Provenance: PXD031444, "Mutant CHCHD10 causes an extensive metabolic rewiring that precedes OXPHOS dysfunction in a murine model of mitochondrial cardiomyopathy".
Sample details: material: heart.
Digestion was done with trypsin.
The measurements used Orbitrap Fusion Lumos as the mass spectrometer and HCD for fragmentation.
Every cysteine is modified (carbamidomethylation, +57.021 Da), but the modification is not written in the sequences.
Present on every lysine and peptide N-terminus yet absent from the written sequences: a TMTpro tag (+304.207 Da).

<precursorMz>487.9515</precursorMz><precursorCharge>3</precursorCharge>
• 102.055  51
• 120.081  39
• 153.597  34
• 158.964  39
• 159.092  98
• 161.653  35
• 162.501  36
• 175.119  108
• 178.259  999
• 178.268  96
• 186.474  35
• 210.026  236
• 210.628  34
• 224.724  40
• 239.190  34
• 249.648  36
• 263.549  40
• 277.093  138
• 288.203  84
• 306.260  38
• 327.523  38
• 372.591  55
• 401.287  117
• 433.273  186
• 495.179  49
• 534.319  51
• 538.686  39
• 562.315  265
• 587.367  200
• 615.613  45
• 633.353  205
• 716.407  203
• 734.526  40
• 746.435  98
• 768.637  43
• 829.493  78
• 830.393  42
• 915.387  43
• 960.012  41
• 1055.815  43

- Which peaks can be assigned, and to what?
  175.119	y1
288.203	y2
401.287	y3
587.367	y4
716.407	y5
829.493	y6
433.273	b1
562.315	b2
633.353	b3
746.435	b4
534.319	a2
102.055	E immonium
159.092	W immonium

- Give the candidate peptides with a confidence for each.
  QEALEWLIR (high)

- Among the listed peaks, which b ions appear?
  b1, b2, b3 and b4.

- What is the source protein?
  Xaa-Pro aminopeptidase 1 (Xpnpep1, Q6P1B1), residues 606 to 614.

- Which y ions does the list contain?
  y1, y2, y3, y4, y5 and y6.